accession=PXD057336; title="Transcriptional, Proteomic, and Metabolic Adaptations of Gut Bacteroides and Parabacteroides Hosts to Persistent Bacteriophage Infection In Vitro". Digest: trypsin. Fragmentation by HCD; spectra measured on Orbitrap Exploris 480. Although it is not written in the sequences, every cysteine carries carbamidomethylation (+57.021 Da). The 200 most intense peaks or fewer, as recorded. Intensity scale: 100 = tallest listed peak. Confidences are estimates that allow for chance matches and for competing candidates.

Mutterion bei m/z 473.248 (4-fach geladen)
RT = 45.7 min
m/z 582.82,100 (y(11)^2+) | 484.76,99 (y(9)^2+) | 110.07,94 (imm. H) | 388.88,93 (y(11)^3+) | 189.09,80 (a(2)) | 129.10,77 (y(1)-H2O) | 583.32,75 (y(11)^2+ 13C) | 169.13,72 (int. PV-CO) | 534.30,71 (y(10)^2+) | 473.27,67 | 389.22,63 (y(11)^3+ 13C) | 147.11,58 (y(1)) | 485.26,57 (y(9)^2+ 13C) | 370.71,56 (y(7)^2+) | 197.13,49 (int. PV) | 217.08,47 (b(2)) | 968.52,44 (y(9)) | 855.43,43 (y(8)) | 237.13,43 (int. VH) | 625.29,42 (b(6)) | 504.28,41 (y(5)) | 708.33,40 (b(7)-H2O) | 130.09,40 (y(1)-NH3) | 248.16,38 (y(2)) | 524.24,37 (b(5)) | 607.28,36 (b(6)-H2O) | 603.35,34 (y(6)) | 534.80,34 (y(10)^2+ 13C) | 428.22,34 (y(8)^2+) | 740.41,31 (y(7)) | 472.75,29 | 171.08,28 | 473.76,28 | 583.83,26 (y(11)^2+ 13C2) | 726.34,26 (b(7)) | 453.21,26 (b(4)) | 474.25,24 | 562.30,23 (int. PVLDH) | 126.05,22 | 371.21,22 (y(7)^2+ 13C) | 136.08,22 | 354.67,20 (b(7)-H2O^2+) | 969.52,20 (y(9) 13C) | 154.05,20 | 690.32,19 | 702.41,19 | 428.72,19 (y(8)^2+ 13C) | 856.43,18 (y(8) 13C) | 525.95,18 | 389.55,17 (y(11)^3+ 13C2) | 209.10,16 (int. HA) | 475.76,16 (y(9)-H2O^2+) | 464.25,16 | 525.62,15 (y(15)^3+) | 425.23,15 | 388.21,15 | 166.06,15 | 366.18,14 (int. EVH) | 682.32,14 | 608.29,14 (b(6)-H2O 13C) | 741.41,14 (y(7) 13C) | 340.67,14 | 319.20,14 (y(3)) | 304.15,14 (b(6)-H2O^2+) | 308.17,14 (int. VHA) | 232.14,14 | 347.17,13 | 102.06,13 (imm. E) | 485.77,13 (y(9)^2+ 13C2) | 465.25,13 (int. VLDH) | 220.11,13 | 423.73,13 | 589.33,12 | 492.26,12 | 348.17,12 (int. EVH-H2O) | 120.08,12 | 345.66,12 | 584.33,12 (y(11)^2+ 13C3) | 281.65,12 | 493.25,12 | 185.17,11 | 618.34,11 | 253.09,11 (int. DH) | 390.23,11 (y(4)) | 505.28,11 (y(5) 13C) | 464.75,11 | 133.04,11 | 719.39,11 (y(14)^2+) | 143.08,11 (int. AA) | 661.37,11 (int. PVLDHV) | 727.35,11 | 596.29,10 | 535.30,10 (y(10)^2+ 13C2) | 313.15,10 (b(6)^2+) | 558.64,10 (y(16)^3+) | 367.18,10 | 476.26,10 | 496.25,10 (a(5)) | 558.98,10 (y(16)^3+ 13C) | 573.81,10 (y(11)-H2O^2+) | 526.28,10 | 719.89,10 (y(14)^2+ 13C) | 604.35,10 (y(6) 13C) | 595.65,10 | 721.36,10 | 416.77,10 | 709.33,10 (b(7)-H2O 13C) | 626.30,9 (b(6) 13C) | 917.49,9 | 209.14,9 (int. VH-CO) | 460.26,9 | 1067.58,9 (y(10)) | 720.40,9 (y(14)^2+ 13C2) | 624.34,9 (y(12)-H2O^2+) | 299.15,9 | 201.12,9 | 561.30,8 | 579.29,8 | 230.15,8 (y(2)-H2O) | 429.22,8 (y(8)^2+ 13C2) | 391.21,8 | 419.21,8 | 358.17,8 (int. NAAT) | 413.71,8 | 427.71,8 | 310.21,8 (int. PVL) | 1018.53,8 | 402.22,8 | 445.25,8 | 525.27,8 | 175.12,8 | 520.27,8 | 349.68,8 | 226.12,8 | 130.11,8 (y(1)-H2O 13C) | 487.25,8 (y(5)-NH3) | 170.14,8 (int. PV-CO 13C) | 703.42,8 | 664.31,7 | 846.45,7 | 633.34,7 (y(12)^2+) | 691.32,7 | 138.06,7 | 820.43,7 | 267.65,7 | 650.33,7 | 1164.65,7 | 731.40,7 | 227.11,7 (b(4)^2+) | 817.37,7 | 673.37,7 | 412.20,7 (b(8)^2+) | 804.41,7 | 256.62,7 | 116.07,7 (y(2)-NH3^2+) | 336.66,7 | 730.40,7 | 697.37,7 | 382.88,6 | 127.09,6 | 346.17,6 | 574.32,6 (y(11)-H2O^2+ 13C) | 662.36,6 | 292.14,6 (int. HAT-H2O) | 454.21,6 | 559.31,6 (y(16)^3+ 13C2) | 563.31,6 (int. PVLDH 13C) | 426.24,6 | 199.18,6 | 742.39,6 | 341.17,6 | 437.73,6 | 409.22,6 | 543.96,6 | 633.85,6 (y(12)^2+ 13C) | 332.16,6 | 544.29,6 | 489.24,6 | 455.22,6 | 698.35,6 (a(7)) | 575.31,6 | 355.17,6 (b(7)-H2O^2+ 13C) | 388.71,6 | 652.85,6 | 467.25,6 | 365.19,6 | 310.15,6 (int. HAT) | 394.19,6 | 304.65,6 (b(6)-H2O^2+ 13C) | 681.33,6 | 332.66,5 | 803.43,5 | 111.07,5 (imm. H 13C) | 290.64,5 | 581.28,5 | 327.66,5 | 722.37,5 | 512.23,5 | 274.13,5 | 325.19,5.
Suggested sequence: SEVHATTPVLDHVNAATK, probability 99%
Modified residues: none; Chemical formula: C81H132N24O28; Theoretical neutral mass: 1888.9643 Da; Backbone bonds with an ion: 16 of 17; Residues whose order the peaks leave open: S1-E2